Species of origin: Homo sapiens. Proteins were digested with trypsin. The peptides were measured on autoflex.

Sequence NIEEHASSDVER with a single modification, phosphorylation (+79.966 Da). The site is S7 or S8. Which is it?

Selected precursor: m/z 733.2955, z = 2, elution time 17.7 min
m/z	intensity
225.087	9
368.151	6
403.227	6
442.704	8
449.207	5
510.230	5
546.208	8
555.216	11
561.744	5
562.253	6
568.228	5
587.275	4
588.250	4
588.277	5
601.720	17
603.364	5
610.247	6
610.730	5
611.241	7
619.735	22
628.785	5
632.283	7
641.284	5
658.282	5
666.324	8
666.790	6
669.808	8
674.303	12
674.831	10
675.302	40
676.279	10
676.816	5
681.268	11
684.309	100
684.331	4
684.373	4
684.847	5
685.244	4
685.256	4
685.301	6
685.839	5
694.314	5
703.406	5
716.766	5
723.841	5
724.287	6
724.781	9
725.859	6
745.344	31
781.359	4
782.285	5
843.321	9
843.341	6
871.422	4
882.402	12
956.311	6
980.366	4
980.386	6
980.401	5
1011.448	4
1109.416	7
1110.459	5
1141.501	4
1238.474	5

The site that agrees with y(5) at 685.256 and b(7) at 781.359 is S8 and not S7. Result: site S8, NIEEHASS[Phospho]DVER.

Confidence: 95%
Ion assignments: y(3) 403.227 | y(5) 685.256 | y(7) 843.321 | y(8) 980.386 | y(9) 1109.416 | y(9)^2 555.216 | y(10) 1238.474 | y(10)^2 619.735 | y(11)^2 676.279 | b(6) 694.314 | b(7) 781.359 | y(5)-H3PO4 587.275 | y(6)-H3PO4 674.303 | y(7)-H3PO4 745.344 | y(8)-H3PO4 882.402 | y(9)-H3PO4 1011.448 | y(9)-H2O^2 546.208 | y(10)-H2O^2 610.730 | a(6) 666.324 | precursor-H3PO4^2 684.309 | precursor-H2O^2 724.287 | precursor-NH3^2 724.781